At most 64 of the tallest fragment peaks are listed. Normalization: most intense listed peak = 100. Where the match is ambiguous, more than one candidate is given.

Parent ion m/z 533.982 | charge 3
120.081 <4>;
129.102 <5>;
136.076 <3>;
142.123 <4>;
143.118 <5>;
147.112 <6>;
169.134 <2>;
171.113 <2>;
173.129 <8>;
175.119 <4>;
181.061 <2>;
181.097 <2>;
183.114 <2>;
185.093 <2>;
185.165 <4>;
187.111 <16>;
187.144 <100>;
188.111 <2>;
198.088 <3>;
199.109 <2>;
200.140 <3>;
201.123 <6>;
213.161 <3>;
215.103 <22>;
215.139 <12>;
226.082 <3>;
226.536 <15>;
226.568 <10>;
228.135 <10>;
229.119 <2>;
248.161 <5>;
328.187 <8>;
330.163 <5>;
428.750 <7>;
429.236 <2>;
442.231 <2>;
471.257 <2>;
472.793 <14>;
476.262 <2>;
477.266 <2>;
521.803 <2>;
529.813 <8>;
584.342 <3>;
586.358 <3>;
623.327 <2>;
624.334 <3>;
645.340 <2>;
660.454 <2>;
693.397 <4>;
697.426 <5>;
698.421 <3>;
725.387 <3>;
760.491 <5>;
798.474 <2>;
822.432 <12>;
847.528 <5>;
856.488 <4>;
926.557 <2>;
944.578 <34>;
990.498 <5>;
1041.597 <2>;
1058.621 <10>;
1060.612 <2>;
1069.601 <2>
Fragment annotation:
147.112,y1
248.161,y2
760.491,y7
847.528,y8
944.578,y9
472.793,y9^2
1058.621,y10
529.813,y10^2
586.358,y11^2
693.397,y13^2
215.139,b2
330.163,b3
429.236,b4
129.102,y1-18
926.557,y9-18
1041.597,y10-17
822.432,b8-18
187.144,a2
185.093,internal PS
185.165,internal VI-28
200.140,internal IN-28
201.123,internal ID-28
213.161,internal VI
215.103,internal DV
228.135,internal IN
229.119,internal ID
328.187,internal IDV
442.231,internal DVIN
471.257,internal PSTGK
584.342,internal PSTGKL
Matches:
1. TIDVINPSTGKLITK	99%
Theoretical neutral mass: 1598.9243 Da
Explained intensity: 69%
Precursor neutral mass: 1598.924 Da
Order not fixed by the main ion series: T1-I2, T9-I13

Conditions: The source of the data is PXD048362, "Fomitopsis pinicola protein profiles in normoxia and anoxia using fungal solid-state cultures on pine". Organism of origin: Fomitopsis pinicola. Protein cleavage by trypsin. The peptides were measured on Orbitrap Exploris 480.